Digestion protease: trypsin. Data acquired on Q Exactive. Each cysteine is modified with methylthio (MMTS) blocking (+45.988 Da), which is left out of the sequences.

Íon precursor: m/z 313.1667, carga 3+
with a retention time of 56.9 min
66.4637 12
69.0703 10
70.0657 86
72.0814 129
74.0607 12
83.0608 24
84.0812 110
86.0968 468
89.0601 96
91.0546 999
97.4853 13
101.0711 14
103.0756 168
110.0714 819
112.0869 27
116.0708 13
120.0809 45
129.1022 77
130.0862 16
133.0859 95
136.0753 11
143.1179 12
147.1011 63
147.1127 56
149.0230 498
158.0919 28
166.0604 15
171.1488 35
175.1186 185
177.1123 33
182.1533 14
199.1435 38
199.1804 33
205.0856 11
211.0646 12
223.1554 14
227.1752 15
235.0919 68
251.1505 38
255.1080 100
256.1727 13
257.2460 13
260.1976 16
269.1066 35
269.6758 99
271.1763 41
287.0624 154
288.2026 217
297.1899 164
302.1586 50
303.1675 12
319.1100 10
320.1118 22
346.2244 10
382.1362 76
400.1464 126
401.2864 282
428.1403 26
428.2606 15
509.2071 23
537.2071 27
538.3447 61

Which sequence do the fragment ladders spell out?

Precursor m/z 313.1667, charge 3+, neutral mass 936.478 Da.

y ladder (C-terminus first), start = water + proton (19.018):
y1 175.1186: +156.1008 = R
y2 288.2026: +113.0840 = L/I
y3 401.2864: +113.0838 = L/I
y4 538.3447: +137.0583 = H
MH+ exceeds the last y ion by 399.14, corresponding to unidentified residues

b series, N-terminal residue first, counted from a proton (1.007):
b2 287.0624: +286.0551 = maybe C(+45.99) + H; order not shown
b3 400.1464: +113.0840 = L/I
b4 537.2071: +137.0607 = H
Whole peptide (MH+, less water) minus the last b ion: 382.27 = unidentified residues

That gives [286.0551 Da]LHLLR; these steps do not settle the rest. Read L as L or I.

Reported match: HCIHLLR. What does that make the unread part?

Gap 286.0551 -> HC(+45.99) (286.056)
Total: 936.479 Da calculated, 936.478 Da from the precursor.

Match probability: 99%
Identified fragments: {"y1": 175.1186, "y2": 288.2026, "y3": 401.2864, "y4": 538.3447, "y4++": 269.6758, "b2": 287.0624, "b3": 400.1464, "b4": 537.2071, "b4++": 269.1066, "y1-NH3": 158.0919, "y2-NH3": 271.1763, "b3-H2O": 382.1362, "a4": 509.2071, "internal-LL-CO": 199.1804, "internal-IH-CO": 223.1554, "internal-LL": 227.1752, "internal-IH": 251.1505, "L/I immonium": 86.0968, "H immonium": 110.0714, "R-NH3 immonium": 112.0869}